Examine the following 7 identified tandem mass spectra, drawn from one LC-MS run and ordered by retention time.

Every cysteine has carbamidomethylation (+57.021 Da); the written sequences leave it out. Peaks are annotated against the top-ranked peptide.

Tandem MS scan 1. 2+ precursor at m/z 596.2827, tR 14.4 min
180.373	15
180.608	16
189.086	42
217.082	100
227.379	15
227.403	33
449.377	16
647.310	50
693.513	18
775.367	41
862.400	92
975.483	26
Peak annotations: {"y5+": 647.310, "y6+": 775.367, "y7+": 862.400, "y8+": 975.483, "b2+": 217.082, "a2+": 189.086}
Proposed sequence: SELSQSEQQR
Estimated probability: 0.90
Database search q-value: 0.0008

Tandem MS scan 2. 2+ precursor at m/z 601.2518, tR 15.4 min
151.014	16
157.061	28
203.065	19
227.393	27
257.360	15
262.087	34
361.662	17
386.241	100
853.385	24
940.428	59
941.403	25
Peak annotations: {"y4+": 386.241, "y8+": 853.385, "y9+": 940.428, "b2+": 262.087}
Proposed sequence: TCSSCGYPAAK
Estimated probability: 0.90
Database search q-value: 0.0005

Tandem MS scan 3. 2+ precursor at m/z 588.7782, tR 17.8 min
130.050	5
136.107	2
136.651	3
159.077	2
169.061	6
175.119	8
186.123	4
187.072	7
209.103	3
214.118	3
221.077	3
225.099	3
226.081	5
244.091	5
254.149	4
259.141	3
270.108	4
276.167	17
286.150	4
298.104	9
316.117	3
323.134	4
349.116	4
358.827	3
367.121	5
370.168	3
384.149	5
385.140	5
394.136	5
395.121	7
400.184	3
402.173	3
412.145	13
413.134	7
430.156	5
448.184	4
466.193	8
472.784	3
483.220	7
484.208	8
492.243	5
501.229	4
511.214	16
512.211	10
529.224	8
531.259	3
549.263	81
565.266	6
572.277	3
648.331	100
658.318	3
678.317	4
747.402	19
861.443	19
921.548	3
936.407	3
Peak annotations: {"y1+": 175.119, "y2+": 276.167, "y4+": 492.243, "y5+": 549.263, "y6+": 648.331, "y7+": 747.402, "y8+": 861.443, "b2+": 187.072, "b3+": 316.117, "b4+": 430.156, "b5+": 529.224, "y2-NH3+": 259.141, "y5-H2O+": 531.259, "b2-H2O+": 169.061, "b3-H2O+": 298.104, "b4-H2O+": 412.145, "b4-NH3+": 413.134, "b5-H2O+": 511.214, "a2+": 159.077, "a5+": 501.229, "int. NV-CO": 186.123, "int. NV": 214.118, "int. EN-H2O": 226.081, "int. EN": 244.091, "int. GENV": 400.184}
Proposed sequence: EGENVVGSETR
Estimated probability: 0.99
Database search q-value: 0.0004

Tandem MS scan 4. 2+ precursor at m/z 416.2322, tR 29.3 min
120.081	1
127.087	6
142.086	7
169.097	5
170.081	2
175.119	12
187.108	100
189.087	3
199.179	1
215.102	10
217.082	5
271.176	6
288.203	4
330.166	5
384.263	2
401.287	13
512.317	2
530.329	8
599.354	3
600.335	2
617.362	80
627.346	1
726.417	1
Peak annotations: {"y1+": 175.119, "y2+": 288.203, "y3+": 401.287, "y4+": 530.329, "y5+": 617.362, "b2+": 215.102, "y2-NH3+": 271.176, "y3-NH3+": 384.263, "y4-H2O+": 512.317, "y5-H2O+": 599.354, "y5-NH3+": 600.335, "a2+": 187.108, "int. SE-CO": 189.087, "int. SE": 217.082, "int. SEI": 330.166}
Proposed sequence: DVSEIIR
Estimated probability: 0.99
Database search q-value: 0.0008

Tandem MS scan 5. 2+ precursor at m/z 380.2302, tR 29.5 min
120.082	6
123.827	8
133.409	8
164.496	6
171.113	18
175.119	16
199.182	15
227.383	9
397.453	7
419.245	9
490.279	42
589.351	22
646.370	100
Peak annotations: {"y1+": 175.119, "y3+": 419.245, "y4+": 490.279, "y5+": 589.351, "y6+": 646.370, "b2+": 171.113}
Proposed sequence: IGVAMLR
Estimated probability: 0.99
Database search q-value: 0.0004

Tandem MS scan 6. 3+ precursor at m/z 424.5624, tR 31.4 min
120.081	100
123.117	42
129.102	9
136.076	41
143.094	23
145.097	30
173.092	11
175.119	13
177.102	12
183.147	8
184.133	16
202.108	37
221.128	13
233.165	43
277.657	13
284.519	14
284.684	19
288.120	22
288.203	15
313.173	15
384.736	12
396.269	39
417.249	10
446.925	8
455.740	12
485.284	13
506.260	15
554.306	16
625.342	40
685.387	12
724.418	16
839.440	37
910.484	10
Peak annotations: {"y1+": 175.119, "y2+": 288.203, "y3+": 417.249, "y4+": 554.306, "y4++": 277.657, "y5+": 625.342, "y5++": 313.173, "y6+": 724.418, "y7+": 839.440, "y8+": 910.484, "y8++": 455.740, "y9++": 506.260, "a2+": 233.165, "int. TA-CO": 145.097, "int. TA": 173.092, "int. TAD": 288.120, "Imm-F": 120.081}
Proposed sequence: LFTADVAHELR
Estimated probability: 0.99
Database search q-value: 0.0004

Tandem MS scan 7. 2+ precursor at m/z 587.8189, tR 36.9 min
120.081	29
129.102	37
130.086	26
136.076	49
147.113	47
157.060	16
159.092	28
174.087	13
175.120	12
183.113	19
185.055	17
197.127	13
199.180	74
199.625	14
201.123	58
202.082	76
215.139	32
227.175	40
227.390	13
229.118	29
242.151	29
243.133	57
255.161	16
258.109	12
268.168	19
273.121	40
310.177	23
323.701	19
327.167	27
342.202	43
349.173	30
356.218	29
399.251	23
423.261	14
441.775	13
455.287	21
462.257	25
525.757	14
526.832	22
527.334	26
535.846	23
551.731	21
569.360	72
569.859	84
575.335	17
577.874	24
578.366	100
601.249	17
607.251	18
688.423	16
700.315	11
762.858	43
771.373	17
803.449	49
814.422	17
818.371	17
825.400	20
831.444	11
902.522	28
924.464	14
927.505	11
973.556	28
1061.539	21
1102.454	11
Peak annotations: {"y1+": 147.113, "y3+": 349.173, "y4+": 462.257, "y5+": 575.335, "y6+": 688.423, "y7+": 803.449, "y8+": 902.522, "y9+": 973.556, "b2+": 202.082, "b3+": 273.121, "y1-H2O+": 129.102, "y1-NH3+": 130.086, "b2-NH3+": 185.055, "a2+": 174.087, "int. DLI": 342.202}
Proposed sequence: SNAVDLIISDK
Estimated probability: 0.99
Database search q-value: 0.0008
Looks chimeric with: ILEVLQEPDNHHVSAEDLYK/4 at m/z 588.05, with b2+ 227.175, y2+ 310.177, b3+ 356.218, y3+ 423.261, b4+ 455.287, y7+ 825.400, y8+ 924.464

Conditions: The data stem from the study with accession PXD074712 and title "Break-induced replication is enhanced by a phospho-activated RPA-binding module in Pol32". The study's record names Escherichia coli and Saccharomyces cerevisiae. Proteins were cut into peptides with trypsin. These are HCD spectra acquired on Orbitrap Exploris 480.